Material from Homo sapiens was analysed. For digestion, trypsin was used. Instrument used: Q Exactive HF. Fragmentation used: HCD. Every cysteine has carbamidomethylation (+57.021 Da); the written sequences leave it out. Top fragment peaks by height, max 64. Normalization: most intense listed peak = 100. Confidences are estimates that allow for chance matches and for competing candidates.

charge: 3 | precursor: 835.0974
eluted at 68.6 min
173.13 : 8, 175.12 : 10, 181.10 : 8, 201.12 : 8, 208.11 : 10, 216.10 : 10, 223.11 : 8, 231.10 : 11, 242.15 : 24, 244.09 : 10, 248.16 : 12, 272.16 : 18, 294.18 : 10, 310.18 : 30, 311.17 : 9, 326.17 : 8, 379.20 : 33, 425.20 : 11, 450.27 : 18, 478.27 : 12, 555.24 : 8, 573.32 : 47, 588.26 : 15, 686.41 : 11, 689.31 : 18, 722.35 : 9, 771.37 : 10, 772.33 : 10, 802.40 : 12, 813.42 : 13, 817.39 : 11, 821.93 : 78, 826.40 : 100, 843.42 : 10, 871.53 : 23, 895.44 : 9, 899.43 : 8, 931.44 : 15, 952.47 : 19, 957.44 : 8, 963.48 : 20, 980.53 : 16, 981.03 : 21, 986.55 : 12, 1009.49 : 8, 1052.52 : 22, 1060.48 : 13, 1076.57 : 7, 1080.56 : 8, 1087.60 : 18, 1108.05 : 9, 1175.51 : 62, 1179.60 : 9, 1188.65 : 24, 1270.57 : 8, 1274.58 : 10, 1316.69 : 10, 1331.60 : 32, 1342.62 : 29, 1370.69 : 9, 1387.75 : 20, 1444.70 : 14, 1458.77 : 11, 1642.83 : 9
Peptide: SALQSINEW(ox)AAQTTDGKLPEVTK (strong)
Modified residues: oxidation on W9
Formula: C108H175N29O39
Mass error: +4.1 ppm
Share of listed intensity explained: 48%
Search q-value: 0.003
Species: Homo sapiens
Fragment assignments:
173.13	internal SI-CO
201.12	internal SI
216.10	internal QS
242.15	internal LQ
244.09	internal NE
248.16	y2
272.16	b3
326.17	internal PEV
573.32	y5
686.41	y6
821.93	y15-H2O++
826.40	b8-NH3
843.42	b8
871.53	y8
895.44	y16++
952.47	y17++
986.55	y9
1052.52	y19++
1087.60	y10
1108.05	y20-NH3++
1188.65	y11
1316.69	y12
1387.75	y13
1458.77	y14
1642.83	y15-H2O